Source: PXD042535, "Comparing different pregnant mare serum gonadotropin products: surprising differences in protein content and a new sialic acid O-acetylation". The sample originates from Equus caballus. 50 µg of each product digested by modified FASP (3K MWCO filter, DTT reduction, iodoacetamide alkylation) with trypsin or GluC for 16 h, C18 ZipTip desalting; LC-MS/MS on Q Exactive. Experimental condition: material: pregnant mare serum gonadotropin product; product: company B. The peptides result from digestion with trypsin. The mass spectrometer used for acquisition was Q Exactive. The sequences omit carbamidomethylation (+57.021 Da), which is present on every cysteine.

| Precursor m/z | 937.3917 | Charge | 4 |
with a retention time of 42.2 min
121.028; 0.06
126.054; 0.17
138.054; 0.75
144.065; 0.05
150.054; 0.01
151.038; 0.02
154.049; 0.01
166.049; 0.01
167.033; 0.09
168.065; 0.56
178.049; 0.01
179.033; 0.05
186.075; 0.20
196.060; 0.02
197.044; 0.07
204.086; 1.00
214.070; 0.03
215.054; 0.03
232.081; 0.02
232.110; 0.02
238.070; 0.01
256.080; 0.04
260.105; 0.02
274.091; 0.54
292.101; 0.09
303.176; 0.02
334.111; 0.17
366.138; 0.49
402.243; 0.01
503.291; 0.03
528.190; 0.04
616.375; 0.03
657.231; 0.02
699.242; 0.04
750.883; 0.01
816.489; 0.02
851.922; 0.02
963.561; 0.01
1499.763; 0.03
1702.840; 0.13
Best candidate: CVYN[Glycan:HexNAc5Hex4NeuAc2]FSILTVQR at M+1
How sure: highly likely
Chemical formula: C153H245N25O80S | Monoisotopic mass: 3744.5592 Da | Intensity explained: 82% | Bond coverage: 7 of 11 | Taxon: Equus caballus | Precursor neutral mass: 3745.538 Da (M+1 peak)
Fragment matches: y2 = 303.18; y3 = 402.24; y4 = 503.29; y5 = 616.38; y7 = 816.49; y8 = 963.56; b2 = 260.11; a2 = 232.11; oxonium HexNAc fragment = 138.05; oxonium HexNAc fragment = 144.07; oxonium HexNAc-2H2O = 168.07; oxonium HexNAc-H2O = 186.08; oxonium HexNAc = 204.09; oxonium NeuAc-H2O = 274.09; oxonium NeuAc = 292.10; oxonium HexHexNAc = 366.14; oxonium Hex2HexNAc = 528.19; oxonium HexHexNAcNeuAc = 657.23; Y1²⁺ = 851.92; Y0 = 1499.76; Y1 = 1702.84